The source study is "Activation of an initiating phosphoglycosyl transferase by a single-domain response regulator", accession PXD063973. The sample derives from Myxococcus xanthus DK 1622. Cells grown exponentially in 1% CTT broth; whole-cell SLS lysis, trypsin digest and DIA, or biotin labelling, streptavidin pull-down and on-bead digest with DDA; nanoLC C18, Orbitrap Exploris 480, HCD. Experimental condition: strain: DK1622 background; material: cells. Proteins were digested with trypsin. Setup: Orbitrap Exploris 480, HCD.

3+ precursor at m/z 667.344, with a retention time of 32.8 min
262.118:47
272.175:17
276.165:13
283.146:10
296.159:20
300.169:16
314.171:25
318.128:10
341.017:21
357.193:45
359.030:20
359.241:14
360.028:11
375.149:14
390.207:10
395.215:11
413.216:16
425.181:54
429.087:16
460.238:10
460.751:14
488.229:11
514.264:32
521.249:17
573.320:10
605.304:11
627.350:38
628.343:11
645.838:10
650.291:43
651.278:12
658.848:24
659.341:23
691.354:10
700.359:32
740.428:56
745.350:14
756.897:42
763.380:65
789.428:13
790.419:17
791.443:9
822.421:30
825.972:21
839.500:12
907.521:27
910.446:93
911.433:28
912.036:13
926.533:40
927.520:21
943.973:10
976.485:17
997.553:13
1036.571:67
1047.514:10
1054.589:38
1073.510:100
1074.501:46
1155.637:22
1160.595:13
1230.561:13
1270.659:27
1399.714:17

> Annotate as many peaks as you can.
ion	m/z
b3	357.193
internal GWM	375.149
y3	413.216
a4	460.238
b4	488.229
y4	514.264
y5	627.350
y13-18^2	691.354
y13^2	700.359
y6	740.428
y14^2	756.897
y15^2	822.421
y7	839.500
y8	926.533
y17^2	943.973
y10-18	1036.571
y10	1054.589
b10	1074.501
y11	1155.637
y12	1270.659
y13	1399.714

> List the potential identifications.
LGWMLEDTGASVLLTHEK
Probability correct: 99%
Apparently also in the isolation window: NFYFLEMNTR [z=2] - b2 262.118, y2 276.165, b3 425.181, y4 521.249, y5 650.291, y6 763.380, y7 910.446, y8 1073.510